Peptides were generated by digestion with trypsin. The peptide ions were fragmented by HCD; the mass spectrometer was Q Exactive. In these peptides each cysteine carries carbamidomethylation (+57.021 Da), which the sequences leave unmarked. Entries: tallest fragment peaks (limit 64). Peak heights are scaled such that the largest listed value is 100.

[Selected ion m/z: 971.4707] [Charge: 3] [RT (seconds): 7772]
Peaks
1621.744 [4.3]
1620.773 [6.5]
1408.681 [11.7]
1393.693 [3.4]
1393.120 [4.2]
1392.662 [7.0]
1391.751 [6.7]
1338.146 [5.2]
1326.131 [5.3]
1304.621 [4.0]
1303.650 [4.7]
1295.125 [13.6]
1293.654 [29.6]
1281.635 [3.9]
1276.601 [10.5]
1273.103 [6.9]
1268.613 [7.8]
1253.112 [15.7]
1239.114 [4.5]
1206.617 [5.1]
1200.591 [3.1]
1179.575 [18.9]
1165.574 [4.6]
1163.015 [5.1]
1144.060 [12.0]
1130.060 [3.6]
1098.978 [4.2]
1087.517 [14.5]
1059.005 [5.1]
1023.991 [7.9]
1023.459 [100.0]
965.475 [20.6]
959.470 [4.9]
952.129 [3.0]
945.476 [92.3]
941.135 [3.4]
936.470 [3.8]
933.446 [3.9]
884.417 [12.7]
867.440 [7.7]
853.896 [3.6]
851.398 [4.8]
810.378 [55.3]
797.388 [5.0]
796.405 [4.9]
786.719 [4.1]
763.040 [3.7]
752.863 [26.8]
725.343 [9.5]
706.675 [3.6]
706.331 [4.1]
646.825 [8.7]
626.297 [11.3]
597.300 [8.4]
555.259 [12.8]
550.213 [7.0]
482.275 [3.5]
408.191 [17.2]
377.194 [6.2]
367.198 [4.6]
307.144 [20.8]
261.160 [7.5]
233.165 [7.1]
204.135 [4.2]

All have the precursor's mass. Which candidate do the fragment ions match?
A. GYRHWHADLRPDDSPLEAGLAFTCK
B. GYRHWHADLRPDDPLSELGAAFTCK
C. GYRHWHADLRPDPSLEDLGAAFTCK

Chosen: A (GYRHWHADLRPDDSPLEAGLAFTCK).

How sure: 0.99
Assignments:
- y2, 307.144
- b3, 377.194
- y3, 408.191
- DLRP internal, 482.275
- y4, 555.259
- y5, 626.297
- b10 2+, 646.825
- b12 2+, 752.863
- y7, 796.405
- b13 2+, 810.378
- b14 2+, 853.896
- y8, 867.440
- y17-H2O 2+, 936.470
- y17 2+, 945.476
- p-H2O 3+, 965.475
- b8, 1023.459
- b18 2+, 1059.005
- b19 2+, 1087.517
- b20 2+, 1144.060
- b21 2+, 1179.575
- y11, 1206.617
- b22 2+, 1253.112
- y22 2+, 1268.613
- y12, 1293.654
- b23-NH3 2+, 1295.125
- y23-NH3 2+, 1338.146
- y13, 1408.681
- y15, 1620.773